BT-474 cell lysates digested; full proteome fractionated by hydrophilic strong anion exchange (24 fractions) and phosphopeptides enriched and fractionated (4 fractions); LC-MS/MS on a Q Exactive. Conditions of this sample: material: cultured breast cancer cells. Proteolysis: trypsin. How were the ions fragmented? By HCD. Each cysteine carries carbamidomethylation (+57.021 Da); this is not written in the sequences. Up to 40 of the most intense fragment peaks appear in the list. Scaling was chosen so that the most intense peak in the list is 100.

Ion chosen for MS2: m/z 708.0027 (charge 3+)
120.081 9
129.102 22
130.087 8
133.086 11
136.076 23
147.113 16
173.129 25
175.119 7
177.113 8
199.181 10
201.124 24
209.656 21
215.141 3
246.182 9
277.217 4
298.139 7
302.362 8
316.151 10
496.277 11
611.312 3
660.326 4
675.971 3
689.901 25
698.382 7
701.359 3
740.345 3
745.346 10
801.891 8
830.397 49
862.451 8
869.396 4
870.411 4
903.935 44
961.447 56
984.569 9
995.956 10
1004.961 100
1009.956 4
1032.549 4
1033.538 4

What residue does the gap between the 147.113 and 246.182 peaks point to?
Gap of 99.069 observed, consistent with residue mass 99.068 for valine (V).

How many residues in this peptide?
Length: 18 residues.

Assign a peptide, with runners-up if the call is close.
ISDFGLSRDVYEEDSYVK
Posterior probability: 99%

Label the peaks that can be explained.
120.081: Imm-F, 129.102: y1-H2O, 130.087: y1-NH3, 136.076: Imm-Y, 147.113: y1, 173.129: a2, 201.124: b2, 246.182: y2, 298.139: b3-H2O, 316.151: b3, 496.277: y4, 611.312: y5, 740.345: y6, 745.346: y12++, 801.891: y13++, 830.397: y14++, 869.396: y7, 903.935: y15++, 961.447: y16++, 995.956: y17-H2O++, 1004.961: y17++

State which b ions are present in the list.
b2 and b3.

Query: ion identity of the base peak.
The peak at m/z 1004.961 belongs to y17++, i.e. the last 17 residues (SDFGLSRDVYEEDSYVK), charge 2+.

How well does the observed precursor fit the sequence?
The mass error is -1.9 ppm, as the calculated m/z is 708.0040.